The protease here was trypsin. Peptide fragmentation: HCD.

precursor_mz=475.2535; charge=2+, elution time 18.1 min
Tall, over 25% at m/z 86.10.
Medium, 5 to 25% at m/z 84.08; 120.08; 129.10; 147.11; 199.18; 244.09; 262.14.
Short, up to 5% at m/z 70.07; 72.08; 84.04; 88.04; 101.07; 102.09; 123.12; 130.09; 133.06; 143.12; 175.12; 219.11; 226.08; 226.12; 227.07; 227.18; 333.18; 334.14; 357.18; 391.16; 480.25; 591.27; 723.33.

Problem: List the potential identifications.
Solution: LLDQFADK
Reliability: firm, 99%

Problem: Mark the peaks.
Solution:
- 86.10: immonium L/I
- 199.18: a2
- 244.09: int(DQ)
- 120.08: immonium F
- 147.11: y1
- 84.08: immonium K-NH3
- 129.10: y1-H2O
- 262.14: y2
- 333.18: y3
- 101.07: immonium Q
- 130.09: y1-NH3
- 84.04: immonium Q-NH3
- 391.16: int(DQF)
- 480.25: y4
- 723.33: y6
- 227.18: b2
- 357.18: int(LDQ)
- 88.04: immonium D
- 591.27: y5-NH3
- 334.14: int(FAD)
- 219.11: int(FA)

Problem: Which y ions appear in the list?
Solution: y1, y2, y3, y4 and y6.

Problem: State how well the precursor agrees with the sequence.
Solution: From the calculated m/z, 475.2531, an error of +0.8 ppm follows.

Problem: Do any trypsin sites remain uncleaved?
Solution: There are none.

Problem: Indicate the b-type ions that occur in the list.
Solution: b2.